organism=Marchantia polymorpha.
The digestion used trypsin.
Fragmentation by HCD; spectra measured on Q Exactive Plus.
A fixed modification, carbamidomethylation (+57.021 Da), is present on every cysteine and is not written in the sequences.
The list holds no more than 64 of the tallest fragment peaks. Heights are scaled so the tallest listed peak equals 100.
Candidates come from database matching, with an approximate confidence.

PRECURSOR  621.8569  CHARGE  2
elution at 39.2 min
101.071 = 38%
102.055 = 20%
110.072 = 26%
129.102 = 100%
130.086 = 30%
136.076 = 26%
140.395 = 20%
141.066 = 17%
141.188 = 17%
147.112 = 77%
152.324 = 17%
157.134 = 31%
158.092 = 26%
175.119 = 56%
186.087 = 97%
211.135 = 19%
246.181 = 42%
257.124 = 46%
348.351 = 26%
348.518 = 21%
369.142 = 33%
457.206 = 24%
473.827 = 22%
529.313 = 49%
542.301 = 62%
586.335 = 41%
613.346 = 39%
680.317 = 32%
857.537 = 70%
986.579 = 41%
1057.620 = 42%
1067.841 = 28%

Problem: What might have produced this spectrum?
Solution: ANAEALKEGIVK (prob. 99%)

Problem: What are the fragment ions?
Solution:
y1	147.112
y2	246.181
y8	857.537
y9	986.579
y10	1057.620
y10++	529.313
y11++	586.335
b2	186.087
b3	257.124
b5	457.206
y1-H2O	129.102
y1-NH3	130.086
b4-NH3	369.142
a2	158.092
p-NH3++	613.346
immonium E	102.055

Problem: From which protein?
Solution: Glutamate decarboxylase (Mp_3g23860, A0AAF6B451), residues 352 to 363; the same sequence is also encoded elsewhere (other genes: 1).